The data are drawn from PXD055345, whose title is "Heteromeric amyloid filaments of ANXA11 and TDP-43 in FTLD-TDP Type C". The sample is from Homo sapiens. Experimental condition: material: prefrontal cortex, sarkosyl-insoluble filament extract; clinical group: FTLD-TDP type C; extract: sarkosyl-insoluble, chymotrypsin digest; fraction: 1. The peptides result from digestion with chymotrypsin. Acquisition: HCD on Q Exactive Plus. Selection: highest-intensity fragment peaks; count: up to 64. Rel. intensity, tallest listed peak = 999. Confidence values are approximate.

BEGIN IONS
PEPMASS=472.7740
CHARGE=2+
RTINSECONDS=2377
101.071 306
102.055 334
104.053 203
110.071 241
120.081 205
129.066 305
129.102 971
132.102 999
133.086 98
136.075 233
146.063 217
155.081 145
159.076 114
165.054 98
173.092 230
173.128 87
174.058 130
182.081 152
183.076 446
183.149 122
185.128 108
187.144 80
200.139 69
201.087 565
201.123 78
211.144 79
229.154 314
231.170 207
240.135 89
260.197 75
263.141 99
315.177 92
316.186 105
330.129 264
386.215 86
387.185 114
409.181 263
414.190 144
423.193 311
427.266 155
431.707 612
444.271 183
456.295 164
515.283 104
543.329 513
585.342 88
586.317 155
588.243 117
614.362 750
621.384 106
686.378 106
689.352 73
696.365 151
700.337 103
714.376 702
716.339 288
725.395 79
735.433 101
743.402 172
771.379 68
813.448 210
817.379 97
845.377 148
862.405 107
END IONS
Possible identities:
- GAAKVTGEVL, 0.99
Mods: none
Theoretical neutral mass: 943.5338 Da
Share of listed intensity explained: 25%
Backbone bonds with an ion: 5 of 9
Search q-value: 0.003
Source protein: Flotillin-1 (FLOT1, O75955)
Protein positions: 389-398
Measured neutral mass: 943.533 Da
Order not shown by the fragments: G1-A2, A3-V5, T6-G7
Marked peaks: 132.10 y1 | 714.38 b8 | 102.06 imm. E | 101.07 a2 | 129.07 b2 | 813.45 b9 | 231.17 y2 | 427.27 b5 | 696.37 b8-H2O | 387.19 int(VTGE) | 585.34 b7